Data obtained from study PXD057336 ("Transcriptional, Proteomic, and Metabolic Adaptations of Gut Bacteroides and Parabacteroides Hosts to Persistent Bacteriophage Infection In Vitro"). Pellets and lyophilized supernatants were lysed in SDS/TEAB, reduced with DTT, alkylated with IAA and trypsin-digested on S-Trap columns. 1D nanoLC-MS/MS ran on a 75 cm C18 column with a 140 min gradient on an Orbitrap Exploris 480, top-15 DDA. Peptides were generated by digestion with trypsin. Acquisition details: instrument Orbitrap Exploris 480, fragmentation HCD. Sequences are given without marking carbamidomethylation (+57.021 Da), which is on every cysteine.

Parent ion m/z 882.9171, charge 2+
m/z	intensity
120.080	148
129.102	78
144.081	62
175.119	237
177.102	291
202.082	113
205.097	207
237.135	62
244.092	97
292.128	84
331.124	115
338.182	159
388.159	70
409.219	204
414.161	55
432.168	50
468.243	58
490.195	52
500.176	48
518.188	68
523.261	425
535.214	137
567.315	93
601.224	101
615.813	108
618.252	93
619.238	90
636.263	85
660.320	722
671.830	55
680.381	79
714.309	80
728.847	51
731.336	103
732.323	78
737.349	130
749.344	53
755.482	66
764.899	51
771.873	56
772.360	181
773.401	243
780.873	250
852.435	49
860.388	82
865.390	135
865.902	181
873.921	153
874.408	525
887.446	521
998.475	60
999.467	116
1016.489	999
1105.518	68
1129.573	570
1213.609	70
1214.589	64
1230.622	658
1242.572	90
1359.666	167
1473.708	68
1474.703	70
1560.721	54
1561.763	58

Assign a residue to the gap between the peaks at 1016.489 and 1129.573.
The two peaks differ by 113.084; this matches leucine or isoleucine (L/I), residue mass 113.084.

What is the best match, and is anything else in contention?
GFSNETIENIHNAYR 0.99

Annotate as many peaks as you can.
{"175.119": "y(1)", "338.182": "y(2)", "409.219": "y(3)", "523.261": "y(4)", "660.320": "y(5)", "773.401": "y(6)", "887.446": "y(7)", "1016.489": "y(8)", "1129.573": "y(9)", "1230.622": "y(10)", "615.813": "y(10) 2+", "1359.666": "y(11)", "1473.708": "y(12)", "780.873": "y(13) 2+", "205.097": "b(2)", "292.128": "b(3)", "535.214": "b(5)", "636.263": "b(6)", "749.344": "b(7)", "1105.518": "b(10)", "1242.572": "b(11)", "998.475": "y(8)-H2O", "999.467": "y(8)-NH3", "728.847": "y(12)-NH3 2+", "771.873": "y(13)-H2O 2+", "772.360": "y(13)-NH3 2+", "388.159": "b(4)-H2O", "518.188": "b(5)-NH3", "618.252": "b(6)-H2O", "619.238": "b(6)-NH3", "731.336": "b(7)-H2O", "732.323": "b(7)-NH3", "177.102": "a(2)", "874.408": "p-NH3 2+", "202.082": "internal SN", "244.092": "internal NE", "331.124": "internal SNE", "120.080": "Imm-F", "1474.703": "y(12) isotope"}

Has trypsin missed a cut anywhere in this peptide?
Missed sites: 0.

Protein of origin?
Acyl-[acyl-carrier-protein]-UDP-N-acetylglucosamine O-acyltransferase (HMPREF2531_02398, A0A139LFU9, Bacteroides intestinalis), residues 199 to 213; number of other genes with the same peptide: 1.